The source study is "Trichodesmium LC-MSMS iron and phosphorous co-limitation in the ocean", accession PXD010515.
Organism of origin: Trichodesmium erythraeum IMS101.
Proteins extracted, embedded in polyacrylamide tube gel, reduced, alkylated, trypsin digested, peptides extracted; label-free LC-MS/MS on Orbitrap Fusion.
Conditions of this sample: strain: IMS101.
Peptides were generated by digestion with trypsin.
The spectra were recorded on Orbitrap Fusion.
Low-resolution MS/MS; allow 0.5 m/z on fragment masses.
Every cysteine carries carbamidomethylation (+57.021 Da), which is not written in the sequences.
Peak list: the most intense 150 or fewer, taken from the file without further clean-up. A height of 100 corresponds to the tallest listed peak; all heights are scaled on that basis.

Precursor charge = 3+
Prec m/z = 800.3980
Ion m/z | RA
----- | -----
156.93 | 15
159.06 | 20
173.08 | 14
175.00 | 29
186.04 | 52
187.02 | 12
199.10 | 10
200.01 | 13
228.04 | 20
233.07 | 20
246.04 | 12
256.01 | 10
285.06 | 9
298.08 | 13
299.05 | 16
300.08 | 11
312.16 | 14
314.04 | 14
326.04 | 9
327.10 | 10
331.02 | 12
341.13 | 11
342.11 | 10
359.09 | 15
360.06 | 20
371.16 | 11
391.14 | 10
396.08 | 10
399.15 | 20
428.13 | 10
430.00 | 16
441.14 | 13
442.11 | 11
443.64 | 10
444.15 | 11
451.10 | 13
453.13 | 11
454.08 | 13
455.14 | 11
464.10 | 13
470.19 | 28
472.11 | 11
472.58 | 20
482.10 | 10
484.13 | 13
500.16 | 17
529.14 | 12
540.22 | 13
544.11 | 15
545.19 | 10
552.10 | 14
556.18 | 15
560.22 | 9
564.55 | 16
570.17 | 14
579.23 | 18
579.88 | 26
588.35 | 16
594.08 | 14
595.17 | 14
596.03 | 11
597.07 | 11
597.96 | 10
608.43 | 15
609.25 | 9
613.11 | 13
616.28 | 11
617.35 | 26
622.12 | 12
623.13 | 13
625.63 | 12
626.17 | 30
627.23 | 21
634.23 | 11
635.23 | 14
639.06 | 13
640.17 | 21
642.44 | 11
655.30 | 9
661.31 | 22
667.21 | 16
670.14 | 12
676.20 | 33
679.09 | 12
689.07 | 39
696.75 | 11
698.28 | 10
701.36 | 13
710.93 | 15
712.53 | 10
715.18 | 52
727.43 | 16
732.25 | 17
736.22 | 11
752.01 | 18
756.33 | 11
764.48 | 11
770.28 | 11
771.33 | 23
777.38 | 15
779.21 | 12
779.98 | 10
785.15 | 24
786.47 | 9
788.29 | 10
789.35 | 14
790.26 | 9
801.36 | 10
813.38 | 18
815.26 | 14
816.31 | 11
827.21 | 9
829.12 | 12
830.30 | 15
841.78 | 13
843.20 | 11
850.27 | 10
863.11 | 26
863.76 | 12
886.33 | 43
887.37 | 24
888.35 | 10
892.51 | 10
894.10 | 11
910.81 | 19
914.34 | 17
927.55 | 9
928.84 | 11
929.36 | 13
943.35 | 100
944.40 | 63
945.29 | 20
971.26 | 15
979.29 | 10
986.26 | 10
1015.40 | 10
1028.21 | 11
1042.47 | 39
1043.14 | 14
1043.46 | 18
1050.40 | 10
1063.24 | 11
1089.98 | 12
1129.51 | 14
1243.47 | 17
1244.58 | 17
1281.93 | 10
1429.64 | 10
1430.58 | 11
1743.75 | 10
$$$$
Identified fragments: 175.00 (y_1); 312.16 (y_2); 399.15 (y_3); 470.19 (y_4); 626.17 (y_6); 789.35 (y_7); 886.33 (y_8); 943.35 (y_9); 1042.47 (y_10); 1129.51 (y_11); 1243.47 (y_12); 1429.64 (y_14); 715.18 (y_14²⁺); 815.26 (y_16²⁺); 186.04 (b_2); 299.05 (b_3); 770.28 (b_7); 453.13 (y_4-NH3); 396.08 (b_4-NH3); 813.38 (a_8); 544.11 (b_5 or y_16³⁺); 790.26 (y_7 isotope); 944.40 (y_9 isotope); 1244.58 (y_12 isotope); 1430.58 (y_14 isotope)
Candidate: ANINMLLAEADNSVGPYGVASHR [0.99]
Modifications: none; Elemental formula: C102H163N31O34S; Mass error: +0.9 ppm; Matched intensity: 28%; Cleavages seen: 15 of 22; Taxon: Trichodesmium erythraeum